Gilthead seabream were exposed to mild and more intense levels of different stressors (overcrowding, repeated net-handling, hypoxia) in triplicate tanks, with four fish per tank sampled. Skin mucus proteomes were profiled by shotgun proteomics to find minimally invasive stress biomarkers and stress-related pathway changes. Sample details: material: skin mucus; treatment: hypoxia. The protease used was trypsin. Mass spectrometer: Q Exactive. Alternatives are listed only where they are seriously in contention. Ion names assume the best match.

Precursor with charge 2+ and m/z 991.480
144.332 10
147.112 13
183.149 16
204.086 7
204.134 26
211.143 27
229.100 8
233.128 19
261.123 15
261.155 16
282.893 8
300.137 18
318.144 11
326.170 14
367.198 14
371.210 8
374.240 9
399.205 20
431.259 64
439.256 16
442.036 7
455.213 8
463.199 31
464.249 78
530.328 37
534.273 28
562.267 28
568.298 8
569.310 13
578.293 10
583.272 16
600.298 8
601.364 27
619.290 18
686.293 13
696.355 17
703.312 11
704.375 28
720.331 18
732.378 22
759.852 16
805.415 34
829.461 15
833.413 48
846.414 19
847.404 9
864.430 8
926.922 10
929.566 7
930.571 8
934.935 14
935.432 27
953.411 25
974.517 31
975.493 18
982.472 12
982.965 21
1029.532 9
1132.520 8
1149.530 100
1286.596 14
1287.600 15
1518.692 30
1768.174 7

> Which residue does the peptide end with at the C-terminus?
Residue: lysine (K).

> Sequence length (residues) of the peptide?
Its length is 18 residues.

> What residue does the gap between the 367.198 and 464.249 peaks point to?
The step is 97.051; proline (P) has residue mass 97.053 and matches it.

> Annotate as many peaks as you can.
y1 +K (147.11) | y2 +G (204.13) | y3 +Y (367.20) | y4 +P (464.25) | y5 +N (578.29) | y9 (953.41) | y11 +PV (1149.53) | y12 +H (1286.60) | y17++ (934.94) | b2 +LP (211.14) | b4 +ID (439.26) | b5 +E (568.30) | b6 +Q (696.36) | b7 +H (833.41) | b9 +PV (1029.53) | b14 (1518.69) | b14++ (759.85) | y11-NH3 (1132.52) | a2 (183.15) | a7 (805.42) | parent-H2O++ (982.47) | parent-NH3++ (982.97) | PY-CO internal (233.13) | PY internal (261.12) | PYG internal (318.14) | PID internal (326.17) | PIDE internal (455.21) | PIDEQ internal (583.27) | PIDEQH internal (720.33) | y17++ 13C (935.43) | y12 13C (1287.60)

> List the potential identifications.
LPIDEQHPVGGC(cam)TNPYGK 99%

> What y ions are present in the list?
y1, y2, y3, y4, y5, y9, y11, y12 and y17.